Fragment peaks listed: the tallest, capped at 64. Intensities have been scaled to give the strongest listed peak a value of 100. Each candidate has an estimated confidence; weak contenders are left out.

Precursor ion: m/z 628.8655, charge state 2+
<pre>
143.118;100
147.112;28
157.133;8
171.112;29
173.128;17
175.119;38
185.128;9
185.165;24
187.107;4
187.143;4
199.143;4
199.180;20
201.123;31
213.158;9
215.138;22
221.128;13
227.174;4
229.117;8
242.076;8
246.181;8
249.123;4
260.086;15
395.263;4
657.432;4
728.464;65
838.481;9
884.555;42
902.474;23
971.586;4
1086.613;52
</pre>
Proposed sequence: GIDSGVANALLVK - high, 99%
PTMs: none | Elemental formula: C55H97N15O18 | Share of listed intensity explained: 77% | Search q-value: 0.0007 | Order taken from the database: G1-I2, G5-V6, N8-L11
Fragment ions:
<pre>
143.118;100 [a2]
147.112;28 [y1]
157.133;8 [int. AL-CO]
171.112;29 [b2]
173.128;17 [?]
175.119;38 [?]
185.128;9 [int. AL]
185.165;24 [int. LV-CO]
187.107;4 [?]
187.143;4 [?]
199.143;4 [?]
199.180;20 [int. LL-CO]
201.123;31 [int. ID-CO]
213.158;9 [int. LV]
215.138;22 [?]
221.128;13 [?]
227.174;4 [int. LL]
229.117;8 [int. ID]
242.076;8 [int. DSG-H2O]
246.181;8 [y2]
249.123;4 [?]
260.086;15 [int. DSG]
395.263;4 [?]
657.432;4 [y6]
728.464;65 [y7]
838.481;9 [?]
884.555;42 [y9]
902.474;23 [?]
971.586;4 [y10]
1086.613;52 [y11]
</pre>

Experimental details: Recorded for this sample: organism: Homo sapiens; material: dental calculus (ancient). Proteolysis was carried out with trypsin. The measurements were made on Q Exactive HF.